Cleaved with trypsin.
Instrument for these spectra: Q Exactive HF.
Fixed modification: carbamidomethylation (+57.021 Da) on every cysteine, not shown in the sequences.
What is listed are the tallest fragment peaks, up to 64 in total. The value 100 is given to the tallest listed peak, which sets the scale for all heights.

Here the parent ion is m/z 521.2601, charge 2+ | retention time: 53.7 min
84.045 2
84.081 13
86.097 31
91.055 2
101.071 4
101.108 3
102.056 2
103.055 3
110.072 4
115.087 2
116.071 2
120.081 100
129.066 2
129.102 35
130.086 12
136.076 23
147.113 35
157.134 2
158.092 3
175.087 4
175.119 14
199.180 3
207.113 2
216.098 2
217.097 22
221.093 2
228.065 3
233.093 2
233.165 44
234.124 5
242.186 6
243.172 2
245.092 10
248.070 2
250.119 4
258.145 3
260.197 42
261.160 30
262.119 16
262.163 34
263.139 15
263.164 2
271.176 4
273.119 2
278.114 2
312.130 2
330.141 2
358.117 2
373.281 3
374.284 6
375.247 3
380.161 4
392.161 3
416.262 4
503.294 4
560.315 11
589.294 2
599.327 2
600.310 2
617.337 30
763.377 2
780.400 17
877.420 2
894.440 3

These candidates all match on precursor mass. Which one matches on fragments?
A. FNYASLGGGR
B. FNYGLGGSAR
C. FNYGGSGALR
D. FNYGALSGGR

C, peptide FNYGGSGALR.

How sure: 0.99
Explained peaks: 86.10 = Imm-L/I, 101.07 = internal-GA-CO, 120.08 = Imm-F, 129.07 = internal-GA, 136.08 = Imm-Y, 158.09 = y1-NH3, 175.12 = y1, 216.10 = internal-SGA, 221.09 = internal-YG, 234.12 = a2, 245.09 = b2-NH3, 250.12 = internal-NY-CO, 262.12 = b2, 271.18 = y2-NH3, 273.12 = internal-GSGA, 278.11 = internal-NY, 416.26 = y4, 503.29 = y5, 560.32 = y6, 599.33 = y7-H2O, 600.31 = y7-NH3, 617.34 = y7, 763.38 = y8-NH3, 780.40 = y8, 877.42 = y9-NH3, 894.44 = y9